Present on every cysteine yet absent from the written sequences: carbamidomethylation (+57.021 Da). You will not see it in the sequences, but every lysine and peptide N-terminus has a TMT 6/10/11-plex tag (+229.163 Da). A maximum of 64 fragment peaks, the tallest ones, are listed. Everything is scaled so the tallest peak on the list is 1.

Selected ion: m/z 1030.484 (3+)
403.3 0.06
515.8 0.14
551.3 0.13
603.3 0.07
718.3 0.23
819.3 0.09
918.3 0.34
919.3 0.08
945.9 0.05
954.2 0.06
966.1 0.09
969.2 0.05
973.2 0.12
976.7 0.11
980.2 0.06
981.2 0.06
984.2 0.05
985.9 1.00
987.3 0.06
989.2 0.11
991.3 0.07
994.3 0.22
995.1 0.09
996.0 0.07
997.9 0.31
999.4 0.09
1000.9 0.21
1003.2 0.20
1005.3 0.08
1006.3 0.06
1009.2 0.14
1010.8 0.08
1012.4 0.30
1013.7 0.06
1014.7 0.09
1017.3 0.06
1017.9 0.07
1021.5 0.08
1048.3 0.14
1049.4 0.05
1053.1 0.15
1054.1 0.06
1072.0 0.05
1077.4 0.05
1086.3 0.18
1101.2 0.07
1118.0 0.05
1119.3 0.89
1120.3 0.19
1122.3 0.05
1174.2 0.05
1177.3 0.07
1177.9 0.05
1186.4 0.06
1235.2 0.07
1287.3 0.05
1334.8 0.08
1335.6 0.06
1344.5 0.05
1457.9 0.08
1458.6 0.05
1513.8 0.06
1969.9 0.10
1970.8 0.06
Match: SSAGSAEQTAPGDSTGYM[Oxidation]EVSLDSLDLR
Confidence: high, 90%
Could also be: n/a
PTMs: oxidation on M18
Elemental formula: C124[13C]4H206N33[15N]O52S
Theoretical neutral mass: 3088.4346 Da
Backbone bonds with an ion: 10 of 27
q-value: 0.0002
Source protein: Histone-lysine N-methyltransferase EHMT1 (EHMT1, Q9H9B1)
Position in protein: 463-490
Taxon: Homo sapiens
Observed mass: 3088.430 Da
Fragment assignments: 603.3 [y(5)], 718.3 [y(6) +D], 918.3 [y(8) +SL], 1017.3 [y(9) +V], 985.9 [y(18) 2+], 1021.5 [y(19) 2+ +A], 1072.0 [y(20) 2+ +T], 819.3 [b(7)], 1048.3 [b(9) +QT], 1119.3 [b(10) +A], 1086.3 [b(20) 2+], 1186.4 [b(22) 2+ +SL], 1287.3 [b(24) 2+ +DS], 1457.9 [b(27) 2+ +LDL], 999.4 [y(9)-H2O], 976.7 [y(18)-H2O 2+], 1012.4 [y(19)-H2O 2+], 1101.2 [b(10)-H2O], 1077.4 [b(20)-H2O 2+], 1177.3 [b(22)-H2O 2+], 515.8 [y(4) or b(9)-H2O 2+], 1049.4 [b(9) 13C], 1120.3 [b(10) 13C]

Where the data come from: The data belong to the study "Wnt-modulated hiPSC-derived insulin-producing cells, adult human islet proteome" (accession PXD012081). The specimen is from Homo sapiens. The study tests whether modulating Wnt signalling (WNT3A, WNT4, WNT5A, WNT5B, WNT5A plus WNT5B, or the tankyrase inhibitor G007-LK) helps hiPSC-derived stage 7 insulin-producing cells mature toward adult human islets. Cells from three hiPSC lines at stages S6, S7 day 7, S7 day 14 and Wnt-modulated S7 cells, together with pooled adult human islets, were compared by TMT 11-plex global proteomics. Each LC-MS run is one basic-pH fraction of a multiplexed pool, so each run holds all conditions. The sample: run type: fraction series; material: hiPSC-derived pancreatic endocrine cells and adult pancreatic islets (mixed in TMT pool); extract: basic pH reversed-phase peptide fraction. Enzymatic digestion was performed using trypsin. Mass spectrometer Orbitrap Fusion, fragmentation CID. Expect fragment mass errors of up to 0.5 m/z.